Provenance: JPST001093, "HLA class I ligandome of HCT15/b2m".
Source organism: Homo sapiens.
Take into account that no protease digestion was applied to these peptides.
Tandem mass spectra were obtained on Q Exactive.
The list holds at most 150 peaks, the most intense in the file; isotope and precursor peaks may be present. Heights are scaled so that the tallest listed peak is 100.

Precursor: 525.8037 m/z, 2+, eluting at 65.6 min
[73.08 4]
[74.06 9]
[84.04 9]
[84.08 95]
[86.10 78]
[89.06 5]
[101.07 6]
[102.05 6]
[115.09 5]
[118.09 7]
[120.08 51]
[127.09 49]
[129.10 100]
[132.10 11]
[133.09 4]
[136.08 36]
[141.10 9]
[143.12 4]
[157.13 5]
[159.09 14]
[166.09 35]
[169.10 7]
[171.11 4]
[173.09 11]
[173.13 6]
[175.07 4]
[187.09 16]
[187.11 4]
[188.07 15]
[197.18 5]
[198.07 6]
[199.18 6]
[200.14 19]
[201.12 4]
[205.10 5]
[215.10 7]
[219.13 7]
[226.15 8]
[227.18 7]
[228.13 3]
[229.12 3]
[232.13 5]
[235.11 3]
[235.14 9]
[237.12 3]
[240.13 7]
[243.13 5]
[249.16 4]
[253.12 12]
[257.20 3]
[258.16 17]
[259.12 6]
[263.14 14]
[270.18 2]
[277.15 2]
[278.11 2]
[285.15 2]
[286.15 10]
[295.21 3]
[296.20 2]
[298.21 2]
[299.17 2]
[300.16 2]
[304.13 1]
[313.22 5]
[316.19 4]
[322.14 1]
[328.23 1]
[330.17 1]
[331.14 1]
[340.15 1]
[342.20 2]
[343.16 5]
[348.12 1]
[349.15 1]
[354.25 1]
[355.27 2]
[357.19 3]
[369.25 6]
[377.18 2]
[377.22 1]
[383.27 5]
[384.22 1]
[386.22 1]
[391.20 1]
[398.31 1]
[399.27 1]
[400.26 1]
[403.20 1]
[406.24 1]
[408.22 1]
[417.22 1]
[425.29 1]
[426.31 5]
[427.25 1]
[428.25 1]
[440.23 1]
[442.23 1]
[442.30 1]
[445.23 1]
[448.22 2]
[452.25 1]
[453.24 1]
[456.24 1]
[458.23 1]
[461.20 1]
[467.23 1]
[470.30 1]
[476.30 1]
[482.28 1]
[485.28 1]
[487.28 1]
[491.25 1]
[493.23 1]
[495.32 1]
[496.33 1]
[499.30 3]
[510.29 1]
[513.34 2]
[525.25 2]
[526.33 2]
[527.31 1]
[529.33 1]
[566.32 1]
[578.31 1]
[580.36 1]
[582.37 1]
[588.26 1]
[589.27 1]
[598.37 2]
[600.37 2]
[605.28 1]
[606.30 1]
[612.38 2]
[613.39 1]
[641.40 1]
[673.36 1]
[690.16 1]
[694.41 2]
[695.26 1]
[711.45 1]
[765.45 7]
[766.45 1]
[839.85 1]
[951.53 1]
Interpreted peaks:
mz,ion
166.09,y_1
253.12,y_2
340.15,y_3
566.32,y_5
694.41,y_6
765.45,y_7
951.53,y_8
286.15,b_2
357.19,b_3
485.28,b_4
598.37,b_5
711.45,b_6
235.11,y_2-H2O
322.14,y_3-H2O
580.36,b_5-H2O
258.16,a_2
313.22,int(AKI)
355.27,int(KIL)
386.22,int(WAK)
426.31,int(AKIL)
499.30,int(WAKI)
84.08,immonium K-NH3
86.10,immonium L/I
120.08,immonium F
159.09,immonium W
766.45,y_7 M+1
Putative peptide: VWAKILSSF, near certain
Elemental formula: C52H79N11O12; Matched intensity: 38%; Cleavages seen: 8 of 8; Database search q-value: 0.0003; Protein: ATP-dependent translocase ABCB1 (ABCB1, P08183); Position in protein: 231-239; Species: Homo sapiens; Stretches of unproven order: none